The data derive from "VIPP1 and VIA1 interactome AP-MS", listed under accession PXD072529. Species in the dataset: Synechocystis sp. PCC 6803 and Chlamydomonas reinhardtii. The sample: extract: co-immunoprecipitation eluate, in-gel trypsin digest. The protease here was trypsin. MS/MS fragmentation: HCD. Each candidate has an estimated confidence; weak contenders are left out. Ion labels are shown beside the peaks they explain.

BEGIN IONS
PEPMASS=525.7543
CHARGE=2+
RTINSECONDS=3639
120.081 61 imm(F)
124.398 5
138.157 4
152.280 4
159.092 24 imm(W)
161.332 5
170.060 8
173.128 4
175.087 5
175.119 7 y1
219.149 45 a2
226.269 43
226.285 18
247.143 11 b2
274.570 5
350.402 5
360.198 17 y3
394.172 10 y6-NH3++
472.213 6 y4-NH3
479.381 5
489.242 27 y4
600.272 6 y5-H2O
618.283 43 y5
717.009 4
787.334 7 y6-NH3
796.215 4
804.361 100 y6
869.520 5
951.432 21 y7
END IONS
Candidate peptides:
  VFWEEGQR [99%]
Mass error: +1.0 ppm
Share of listed intensity explained: 76%
Bonds covered: 6 of 7
Protein: Large ribosomal subunit protein bL28c (CHLRE_06g265800v5, A8HWS8)
Residues: 70-77
Protein's organism: Chlamydomonas reinhardtii
Observed mass: 1049.494 Da
Order not shown by the fragments: G6-Q7